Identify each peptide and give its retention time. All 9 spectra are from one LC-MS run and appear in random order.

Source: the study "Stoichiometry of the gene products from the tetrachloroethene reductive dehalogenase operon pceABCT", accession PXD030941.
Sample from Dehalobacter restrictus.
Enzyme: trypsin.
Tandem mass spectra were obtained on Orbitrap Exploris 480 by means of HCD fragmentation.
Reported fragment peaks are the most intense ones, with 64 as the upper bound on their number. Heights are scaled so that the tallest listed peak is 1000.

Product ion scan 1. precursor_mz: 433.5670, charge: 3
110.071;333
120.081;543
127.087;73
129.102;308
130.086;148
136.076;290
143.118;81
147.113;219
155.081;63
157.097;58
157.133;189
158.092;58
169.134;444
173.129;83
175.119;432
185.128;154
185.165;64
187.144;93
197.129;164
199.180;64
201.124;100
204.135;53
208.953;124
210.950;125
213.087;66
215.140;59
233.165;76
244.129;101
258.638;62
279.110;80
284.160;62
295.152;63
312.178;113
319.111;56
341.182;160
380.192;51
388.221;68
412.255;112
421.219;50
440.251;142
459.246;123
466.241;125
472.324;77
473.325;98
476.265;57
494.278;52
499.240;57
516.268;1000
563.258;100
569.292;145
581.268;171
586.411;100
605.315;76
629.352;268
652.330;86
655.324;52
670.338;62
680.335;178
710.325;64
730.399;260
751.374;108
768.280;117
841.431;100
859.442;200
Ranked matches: {"PVSGVETLGFHR": 0.99}
Explained peaks: 110.07 -> H immonium | 120.08 -> F immonium | 129.10 -> internal-GV-CO | 157.10 -> internal-GV | 158.09 -> y1-NH3 | 169.13 -> a2 | 175.12 -> y1 | 187.14 -> internal-TL-CO | 197.13 -> b2 | 215.14 -> internal-TL | 244.13 -> internal-VSG | 258.64 -> y4(2+) | 284.16 -> b3 | 295.15 -> y2-NH3 | 312.18 -> y2 | 341.18 -> b4 | 412.26 -> a5 | 421.22 -> y7-H2O(2+) | 440.25 -> b5 | 459.25 -> y3 | 499.24 -> y4-NH3 | 516.27 -> y4 | 569.29 -> b6 | 629.35 -> y5 | 652.33 -> b7-H2O | 670.34 -> b7 | 730.40 -> y6 | 841.43 -> y7-H2O | 859.44 -> y7
Elution time: 52.1 minutes

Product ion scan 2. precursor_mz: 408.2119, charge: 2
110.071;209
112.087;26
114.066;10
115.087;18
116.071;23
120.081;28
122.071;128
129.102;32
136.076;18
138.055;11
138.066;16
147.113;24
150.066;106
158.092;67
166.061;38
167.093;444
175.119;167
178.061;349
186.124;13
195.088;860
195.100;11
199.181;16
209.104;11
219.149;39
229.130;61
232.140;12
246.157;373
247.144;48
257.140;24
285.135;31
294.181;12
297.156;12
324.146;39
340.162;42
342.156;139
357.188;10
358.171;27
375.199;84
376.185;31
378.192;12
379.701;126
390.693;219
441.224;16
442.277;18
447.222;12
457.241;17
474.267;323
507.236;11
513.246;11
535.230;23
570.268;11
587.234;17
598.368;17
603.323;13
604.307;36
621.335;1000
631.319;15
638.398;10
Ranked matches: {"GHFVEAR": 0.99}
Explained peaks: 110.07 -> H immonium | 112.09 -> R-NH3 immonium | 120.08 -> F immonium | 158.09 -> y1-NH3 | 167.09 -> a2 | 175.12 -> y1 | 195.09 -> b2 | 219.15 -> internal-FV-CO | 229.13 -> y2-NH3 | 246.16 -> y2 | 247.14 -> internal-FV | 257.14 -> internal-HF-CO | 285.14 -> internal-HF | 324.15 -> b3-H2O | 342.16 -> b3 | 357.19 -> y3-H2O | 358.17 -> y3-NH3 | 375.20 -> y3 | 376.19 -> internal-FVE | 379.70 -> y6(2+) | 441.22 -> b4 | 447.22 -> internal-FVEA | 457.24 -> y4-NH3 | 474.27 -> y4 | 513.25 -> internal-HFVE | 570.27 -> b5 | 603.32 -> y5-H2O | 604.31 -> y5-NH3 | 621.34 -> y5
Elution time: 39.8 minutes

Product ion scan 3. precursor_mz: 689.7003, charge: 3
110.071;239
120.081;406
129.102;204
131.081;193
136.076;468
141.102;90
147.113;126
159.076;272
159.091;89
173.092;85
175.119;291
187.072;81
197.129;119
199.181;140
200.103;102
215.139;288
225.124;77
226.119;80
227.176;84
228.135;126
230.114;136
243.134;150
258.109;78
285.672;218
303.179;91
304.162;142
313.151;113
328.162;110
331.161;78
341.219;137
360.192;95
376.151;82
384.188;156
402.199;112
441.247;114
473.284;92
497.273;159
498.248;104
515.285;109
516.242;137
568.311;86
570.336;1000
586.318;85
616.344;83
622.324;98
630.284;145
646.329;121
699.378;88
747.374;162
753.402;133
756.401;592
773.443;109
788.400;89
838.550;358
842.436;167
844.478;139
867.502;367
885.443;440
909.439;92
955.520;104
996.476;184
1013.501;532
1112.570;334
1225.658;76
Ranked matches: {"SAATALAQQIVQEGEPAVQR": 0.99}
Explained peaks: 131.08 -> a2 | 159.08 -> b2 | 173.09 -> internal-AT | 175.12 -> y1 | 187.07 -> internal-EG | 200.10 -> internal-AQ | 228.14 -> internal-VQ | 230.11 -> b3 | 258.11 -> internal-QE | 285.67 -> y5(2+) | 303.18 -> y2 | 313.15 -> b4-H2O | 328.16 -> internal-AQQ | 331.16 -> b4 | 341.22 -> internal-QIV | 384.19 -> b5-H2O | 402.20 -> b5 | 441.25 -> internal-LAQQ | 473.28 -> y4 | 497.27 -> b6-H2O | 498.25 -> y9-H2O(2+) | 515.29 -> b6 | 568.31 -> b7-H2O | 570.34 -> y5 | 586.32 -> b7 | 699.38 -> y6 | 756.40 -> y7 | 842.44 -> b9 | 885.44 -> y8 | 955.52 -> b10 | 996.48 -> y9-NH3 | 1013.50 -> y9 | 1112.57 -> y10 | 1225.66 -> y11
Elution time: 63.7 minutes

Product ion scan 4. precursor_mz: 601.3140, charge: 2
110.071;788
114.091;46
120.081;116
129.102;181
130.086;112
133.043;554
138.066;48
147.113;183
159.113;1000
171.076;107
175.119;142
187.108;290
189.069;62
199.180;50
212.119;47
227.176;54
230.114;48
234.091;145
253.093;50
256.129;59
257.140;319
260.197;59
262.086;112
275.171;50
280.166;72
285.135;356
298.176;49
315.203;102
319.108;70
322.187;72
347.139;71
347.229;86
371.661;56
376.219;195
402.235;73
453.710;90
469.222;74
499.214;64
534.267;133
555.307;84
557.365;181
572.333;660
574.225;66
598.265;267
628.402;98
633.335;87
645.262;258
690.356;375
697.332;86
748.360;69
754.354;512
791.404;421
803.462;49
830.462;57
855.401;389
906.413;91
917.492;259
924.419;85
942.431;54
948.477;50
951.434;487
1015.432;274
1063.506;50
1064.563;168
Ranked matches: {"HFSSDAPLSIK": 0.99}
Explained peaks: 110.07 -> H immonium | 120.08 -> F immonium | 129.10 -> y1-H2O | 130.09 -> y1-NH3 | 147.11 -> y1 | 257.14 -> a2 | 260.20 -> y2 | 280.17 -> internal-PLS-H2O | 285.14 -> b2 | 298.18 -> internal-PLS | 347.23 -> y3 | 371.66 -> b7(2+) | 557.37 -> y5 | 574.23 -> b5 | 628.40 -> y6 | 645.26 -> b6 | 830.46 -> y8 | 855.40 -> b8 | 917.49 -> y9 | 924.42 -> b9-H2O | 942.43 -> b9 | 1064.56 -> y10
Elution time: 49.4 minutes

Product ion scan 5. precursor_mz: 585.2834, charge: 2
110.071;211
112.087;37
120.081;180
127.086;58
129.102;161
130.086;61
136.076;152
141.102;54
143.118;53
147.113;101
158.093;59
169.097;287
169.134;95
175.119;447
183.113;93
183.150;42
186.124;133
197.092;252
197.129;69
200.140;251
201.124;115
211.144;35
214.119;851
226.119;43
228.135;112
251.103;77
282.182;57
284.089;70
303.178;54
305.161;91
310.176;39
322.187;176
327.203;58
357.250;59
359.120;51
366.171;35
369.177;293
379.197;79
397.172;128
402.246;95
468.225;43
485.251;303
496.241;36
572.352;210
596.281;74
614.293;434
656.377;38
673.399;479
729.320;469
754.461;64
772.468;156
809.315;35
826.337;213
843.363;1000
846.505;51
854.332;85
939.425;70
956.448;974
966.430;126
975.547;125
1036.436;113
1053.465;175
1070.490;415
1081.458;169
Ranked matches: {"VNLNDEYFR": 0.99}
Explained peaks: 112.09 -> R-NH3 immonium | 120.08 -> F immonium | 136.08 -> Y immonium | 158.09 -> y1-NH3 | 175.12 -> y1 | 186.12 -> a2 | 197.09 -> b2-NH3 | 200.14 -> internal-NL-CO | 214.12 -> b2 | 228.14 -> internal-NL | 305.16 -> y2-NH3 | 310.18 -> b3-NH3 | 322.19 -> y2 | 327.20 -> b3 | 359.12 -> internal-NDE | 468.23 -> y3-NH3 | 485.25 -> y3 | 596.28 -> y4-H2O | 614.29 -> y4 | 729.32 -> y5 | 826.34 -> y6-NH3 | 843.36 -> y6 | 939.43 -> y7-NH3 | 956.45 -> y7 | 1053.47 -> y8-NH3 | 1070.49 -> y8
Elution time: 54.7 minutes

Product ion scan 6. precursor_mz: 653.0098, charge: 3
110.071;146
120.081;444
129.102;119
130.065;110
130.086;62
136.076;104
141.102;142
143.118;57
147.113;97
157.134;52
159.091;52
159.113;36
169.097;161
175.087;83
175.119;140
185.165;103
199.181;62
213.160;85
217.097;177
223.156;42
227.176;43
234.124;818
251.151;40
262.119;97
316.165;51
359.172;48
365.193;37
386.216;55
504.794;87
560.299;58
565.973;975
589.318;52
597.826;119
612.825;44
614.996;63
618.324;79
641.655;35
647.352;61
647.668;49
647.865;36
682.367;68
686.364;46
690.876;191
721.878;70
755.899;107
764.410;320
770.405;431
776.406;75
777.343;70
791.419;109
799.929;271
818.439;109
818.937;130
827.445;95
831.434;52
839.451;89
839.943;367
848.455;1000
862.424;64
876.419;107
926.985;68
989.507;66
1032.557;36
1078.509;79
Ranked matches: {"NFPAFSVGEVRPNRGPGR": 0.99}
Explained peaks: 120.08 -> F immonium | 141.10 -> internal-PA-CO | 169.10 -> internal-PA | 175.12 -> y1 | 234.12 -> a2 | 262.12 -> b2 | 316.17 -> internal-FPA | 359.17 -> b3 | 386.22 -> y4 | 504.79 -> y9(2+) | 565.97 -> y16(3+) | 589.32 -> y11-NH3(2+) | 597.83 -> y11(2+) | 615.00 -> y17(3+) | 682.37 -> y13-NH3(2+) | 690.88 -> y13(2+) | 755.90 -> y14-NH3(2+) | 764.41 -> y14(2+) | 791.42 -> y15-NH3(2+) | 799.93 -> y15(2+) | 839.45 -> y16-H2O(2+) | 839.94 -> y16-NH3(2+) | 848.46 -> y16(2+)
Elution time: 55.0 minutes

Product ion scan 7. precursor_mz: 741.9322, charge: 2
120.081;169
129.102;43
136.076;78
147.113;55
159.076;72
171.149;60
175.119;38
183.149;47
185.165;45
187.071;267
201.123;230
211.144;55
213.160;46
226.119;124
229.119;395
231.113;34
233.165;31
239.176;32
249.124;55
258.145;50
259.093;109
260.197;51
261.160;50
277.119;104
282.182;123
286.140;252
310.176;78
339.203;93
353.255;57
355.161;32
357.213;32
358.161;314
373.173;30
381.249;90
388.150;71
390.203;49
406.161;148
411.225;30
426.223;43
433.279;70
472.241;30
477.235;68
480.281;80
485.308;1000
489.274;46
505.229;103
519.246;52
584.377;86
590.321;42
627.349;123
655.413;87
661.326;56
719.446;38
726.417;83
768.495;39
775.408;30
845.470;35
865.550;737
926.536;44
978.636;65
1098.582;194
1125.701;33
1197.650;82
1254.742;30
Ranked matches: {"VEEFLPLAVPQLK": 0.99}
Explained peaks: 120.08 -> F immonium | 129.10 -> y1-H2O | 147.11 -> y1 | 183.15 -> internal-LP-CO | 201.12 -> a2 | 211.14 -> internal-LP | 226.12 -> internal-PQ | 229.12 -> b2 | 233.17 -> internal-FL-CO | 249.12 -> internal-EF-CO | 259.09 -> internal-EE | 260.20 -> y2 | 261.16 -> internal-FL | 277.12 -> internal-EF | 282.18 -> internal-PLA | 339.20 -> internal-PQL | 358.16 -> b3 | 381.25 -> internal-PLAV | 388.15 -> internal-EEF-H2O | 390.20 -> internal-EFL | 406.16 -> internal-EEF | 433.28 -> y8(2+) | 477.24 -> a4 | 485.31 -> y4 | 505.23 -> b4 | 519.25 -> internal-EEFL | 584.38 -> y5 | 655.41 -> y6 | 768.50 -> y7 | 865.55 -> y8 | 978.64 -> y9 | 1125.70 -> y10 | 1254.74 -> y11
Elution time: 72.2 minutes

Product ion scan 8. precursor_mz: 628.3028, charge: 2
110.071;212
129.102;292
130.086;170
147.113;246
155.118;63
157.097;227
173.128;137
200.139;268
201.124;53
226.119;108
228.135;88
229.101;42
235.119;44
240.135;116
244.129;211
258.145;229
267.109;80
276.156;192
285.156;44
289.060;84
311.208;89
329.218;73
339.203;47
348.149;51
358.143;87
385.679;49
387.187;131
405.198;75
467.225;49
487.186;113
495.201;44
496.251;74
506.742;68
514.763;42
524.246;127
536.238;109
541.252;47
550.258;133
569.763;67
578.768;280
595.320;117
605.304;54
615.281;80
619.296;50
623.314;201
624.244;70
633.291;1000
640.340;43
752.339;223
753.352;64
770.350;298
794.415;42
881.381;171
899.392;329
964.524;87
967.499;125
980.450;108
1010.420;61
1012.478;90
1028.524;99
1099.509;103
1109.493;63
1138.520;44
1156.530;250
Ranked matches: {"VGSIEHPMEEK": 0.99}
Explained peaks: 110.07 -> H immonium | 129.10 -> a2 | 130.09 -> y1-NH3 | 147.11 -> y1 | 157.10 -> b2 | 173.13 -> internal-SI-CO | 201.12 -> internal-SI | 226.12 -> b3-H2O | 229.10 -> internal-PM | 235.12 -> internal-HP | 244.13 -> b3 | 258.15 -> y2-H2O | 267.11 -> internal-EH | 276.16 -> y2 | 339.20 -> b4-H2O | 358.14 -> internal-PME | 385.68 -> y6(2+) | 387.19 -> y3-H2O | 405.20 -> y3 | 467.23 -> internal-SIEH | 487.19 -> internal-PMEE | 495.20 -> internal-EHPM | 506.74 -> y8(2+) | 536.24 -> y4 | 541.25 -> y9-H2O(2+) | 550.26 -> y9(2+) | 569.76 -> y10-H2O(2+) | 578.77 -> y10(2+) | 595.32 -> a6 | 605.30 -> b6-H2O | 615.28 -> y5-H2O | 619.30 -> precursor-H2O(2+) | 623.31 -> b6 | 633.29 -> y5 | 752.34 -> y6-H2O | 770.35 -> y6 | 881.38 -> y7-H2O | 899.39 -> y7 | 980.45 -> b9 | 1012.48 -> y8 | 1099.51 -> y9 | 1109.49 -> b10 | 1138.52 -> y10-H2O | 1156.53 -> y10
Elution time: 47.6 minutes

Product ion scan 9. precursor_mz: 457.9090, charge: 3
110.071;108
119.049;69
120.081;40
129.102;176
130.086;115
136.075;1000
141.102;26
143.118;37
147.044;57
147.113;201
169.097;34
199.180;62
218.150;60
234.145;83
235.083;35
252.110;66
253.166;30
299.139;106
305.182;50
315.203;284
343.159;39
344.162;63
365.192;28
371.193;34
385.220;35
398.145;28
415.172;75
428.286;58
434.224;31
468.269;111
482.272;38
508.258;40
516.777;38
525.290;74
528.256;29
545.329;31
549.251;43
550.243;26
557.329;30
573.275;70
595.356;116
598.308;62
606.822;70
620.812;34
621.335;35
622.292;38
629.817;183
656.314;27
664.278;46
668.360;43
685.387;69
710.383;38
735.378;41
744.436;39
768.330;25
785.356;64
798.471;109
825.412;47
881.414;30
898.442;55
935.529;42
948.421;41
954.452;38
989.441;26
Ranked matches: {"IIRPDLDDEASK": 0.99}
Explained peaks: 129.10 -> y1-H2O | 130.09 -> y1-NH3 | 147.11 -> y1 | 199.18 -> a2 | 234.15 -> y2 | 305.18 -> y3 | 434.22 -> y4 | 482.27 -> internal-IRPD | 549.25 -> y5 | 573.28 -> y10(2+) | 595.36 -> b5 | 620.81 -> y11-H2O(2+) | 629.82 -> y11(2+) | 664.28 -> y6 | 989.44 -> y9
Elution time: 46.3 minutes